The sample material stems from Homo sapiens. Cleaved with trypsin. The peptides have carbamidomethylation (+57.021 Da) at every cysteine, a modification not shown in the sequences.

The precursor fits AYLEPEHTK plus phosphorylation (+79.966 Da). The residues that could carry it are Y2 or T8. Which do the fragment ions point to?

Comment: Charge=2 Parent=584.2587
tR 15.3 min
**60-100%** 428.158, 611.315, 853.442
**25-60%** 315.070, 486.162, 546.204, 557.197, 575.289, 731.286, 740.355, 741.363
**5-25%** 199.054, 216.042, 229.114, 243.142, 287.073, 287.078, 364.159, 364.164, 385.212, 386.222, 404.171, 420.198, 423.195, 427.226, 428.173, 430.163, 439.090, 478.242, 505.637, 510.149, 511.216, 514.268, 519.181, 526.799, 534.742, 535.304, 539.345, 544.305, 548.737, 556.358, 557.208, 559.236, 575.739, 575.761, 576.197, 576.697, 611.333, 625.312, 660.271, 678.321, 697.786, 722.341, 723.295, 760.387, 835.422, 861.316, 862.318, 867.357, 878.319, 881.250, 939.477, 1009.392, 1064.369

The ions b3 at 428.158, y5 at 611.315 and y7 at 853.442 fit Y2 and not T8. Y2 bears the modification, and the peptide is AY(ph)LEPEHTK.

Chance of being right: 99%
Peak annotations: y3 = 385.212; y4 = 514.268; y5 = 611.315; y6 = 740.355; y7 = 853.442; y7^2 = 427.226; y8^2 = 548.737; b2 = 315.070; b3 = 428.158; b4 = 557.197; y6-H2O = 722.341; y7-H2O = 835.422; a2 = 287.078; prec-NH3^2 = 575.739; PEH internal = 364.159; Y(ph)LE internal = 486.162; imm. Y(ph) = 216.042